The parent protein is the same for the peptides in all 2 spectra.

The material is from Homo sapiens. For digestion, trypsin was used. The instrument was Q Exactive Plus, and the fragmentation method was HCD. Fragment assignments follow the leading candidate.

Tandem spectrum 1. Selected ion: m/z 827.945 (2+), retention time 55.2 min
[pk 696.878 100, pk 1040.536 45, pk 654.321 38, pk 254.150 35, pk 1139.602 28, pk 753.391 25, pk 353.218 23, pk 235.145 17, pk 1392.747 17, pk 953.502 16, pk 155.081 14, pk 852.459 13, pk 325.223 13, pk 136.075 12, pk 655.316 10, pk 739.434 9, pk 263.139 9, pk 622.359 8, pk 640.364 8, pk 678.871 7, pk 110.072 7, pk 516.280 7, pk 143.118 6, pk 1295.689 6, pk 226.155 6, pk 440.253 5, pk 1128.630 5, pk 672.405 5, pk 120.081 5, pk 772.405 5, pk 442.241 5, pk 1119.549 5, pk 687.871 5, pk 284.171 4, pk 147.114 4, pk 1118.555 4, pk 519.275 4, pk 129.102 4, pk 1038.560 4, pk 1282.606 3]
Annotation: 696.878 = y14²⁺, 1040.536 = y10, 654.321 = y6, 254.150 = int. VPG, 1139.602 = y11, 753.391 = y7, 353.218 = int. VPGV, 235.145 = a2, 1392.747 = y14, 953.502 = y9, 155.081 = int. PG, 852.459 = y8, 136.075 = Imm-Y, 263.139 = b2, 110.072 = Imm-H, 516.280 = b5, 1295.689 = y13, 440.253 = int. PGVVS, 442.241 = y4, 687.871 = y14-H2O²⁺, 284.171 = y2, 147.114 = y1, 129.102 = y1-H2O
Peptide: YVPGVVSTVVPDSAHK
Match confidence: 99%

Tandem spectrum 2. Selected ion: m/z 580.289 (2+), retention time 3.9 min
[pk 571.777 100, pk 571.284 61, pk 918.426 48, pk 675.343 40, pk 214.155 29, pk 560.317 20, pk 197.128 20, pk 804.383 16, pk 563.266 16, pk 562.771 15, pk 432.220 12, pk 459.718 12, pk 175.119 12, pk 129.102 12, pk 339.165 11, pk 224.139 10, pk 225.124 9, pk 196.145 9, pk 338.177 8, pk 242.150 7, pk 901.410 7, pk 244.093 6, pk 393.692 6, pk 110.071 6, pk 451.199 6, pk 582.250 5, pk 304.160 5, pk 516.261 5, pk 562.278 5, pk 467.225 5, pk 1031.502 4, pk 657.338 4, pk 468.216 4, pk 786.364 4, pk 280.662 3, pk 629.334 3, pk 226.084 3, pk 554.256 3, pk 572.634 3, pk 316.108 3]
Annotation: 571.777 = precursor-NH3²⁺, 571.284 = precursor-H2O²⁺, 918.426 = y7, 675.343 = y5, 214.155 = a2, 560.317 = y4, 804.383 = y6, 432.220 = y3, 459.718 = y7²⁺, 175.119 = y1, 339.165 = b3-NH3, 224.139 = b2-H2O, 225.124 = b2-NH3, 338.177 = y5²⁺, 242.150 = b2, 901.410 = y7-NH3, 244.093 = int. NE, 393.692 = y6-H2O²⁺, 451.199 = y7-NH3²⁺, 582.250 = b5-H2O, 304.160 = y2, 516.261 = y8²⁺, 467.225 = b4-H2O, 1031.502 = y8, 657.338 = y5-H2O, 468.216 = b4-NH3, 280.662 = y4²⁺, 226.084 = int. NE-H2O
Peptide: QLNEN[+0.9840]KQER
Match confidence: 99%

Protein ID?
Splicing factor U2AF 65 kDa subunit (U2AF2, P26368).

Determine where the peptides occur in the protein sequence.
QLNENKQER (10-18), YVPGVVSTVVPDSAHK (245-260).

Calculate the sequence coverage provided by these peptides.
Together they cover 25 out of 475 residues (5%).